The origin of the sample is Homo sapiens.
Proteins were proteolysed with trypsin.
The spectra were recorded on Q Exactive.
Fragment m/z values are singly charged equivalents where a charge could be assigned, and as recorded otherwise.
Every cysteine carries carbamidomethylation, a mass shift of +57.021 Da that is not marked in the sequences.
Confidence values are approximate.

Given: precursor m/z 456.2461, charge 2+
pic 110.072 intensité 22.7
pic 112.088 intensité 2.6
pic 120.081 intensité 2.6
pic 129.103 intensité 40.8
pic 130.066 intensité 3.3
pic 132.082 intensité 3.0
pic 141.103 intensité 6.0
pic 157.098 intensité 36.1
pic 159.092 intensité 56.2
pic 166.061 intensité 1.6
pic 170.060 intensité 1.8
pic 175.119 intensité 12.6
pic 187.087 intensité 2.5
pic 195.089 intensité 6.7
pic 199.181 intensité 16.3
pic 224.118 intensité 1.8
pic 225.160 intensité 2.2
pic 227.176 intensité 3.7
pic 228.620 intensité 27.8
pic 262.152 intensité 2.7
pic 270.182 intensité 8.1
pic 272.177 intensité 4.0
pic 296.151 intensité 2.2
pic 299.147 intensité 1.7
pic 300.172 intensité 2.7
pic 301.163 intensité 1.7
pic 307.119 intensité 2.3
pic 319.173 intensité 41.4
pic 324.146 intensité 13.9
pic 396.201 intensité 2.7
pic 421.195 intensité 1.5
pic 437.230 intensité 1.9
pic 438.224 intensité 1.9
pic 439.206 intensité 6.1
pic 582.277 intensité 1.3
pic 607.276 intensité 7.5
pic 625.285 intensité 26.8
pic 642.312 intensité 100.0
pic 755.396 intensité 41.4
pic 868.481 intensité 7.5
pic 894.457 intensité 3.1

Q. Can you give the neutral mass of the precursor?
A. 910.478 Da; that is (m/z − 1.00728) times 2.

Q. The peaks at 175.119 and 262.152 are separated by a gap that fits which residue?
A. It works out to 87.033, which fits serine (S) (residue mass 87.032).

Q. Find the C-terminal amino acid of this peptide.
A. Residue: arginine (R).

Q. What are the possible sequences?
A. (carb)-LLWHGSR, 90%

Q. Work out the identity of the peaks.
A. y1 at 175.119 | y2 at 262.152 | y3 at 319.173 | y4^2+ at 228.620 | y5 at 642.312 | y6 at 755.396 | b1 at 157.098 | b2 at 270.182 | y3-H2O at 301.163 | y4-H2O at 438.224 | y4-NH3 at 439.206 | y5-NH3 at 625.285 | a1 at 129.103 | HG internal at 195.089 | LW-CO internal at 272.177 | WH-CO internal at 296.151 | LW internal at 300.172 | WH internal at 324.146 | LWH internal at 437.230 | immonium H at 110.072 | immonium R-NH3 at 112.088 | immonium W at 159.092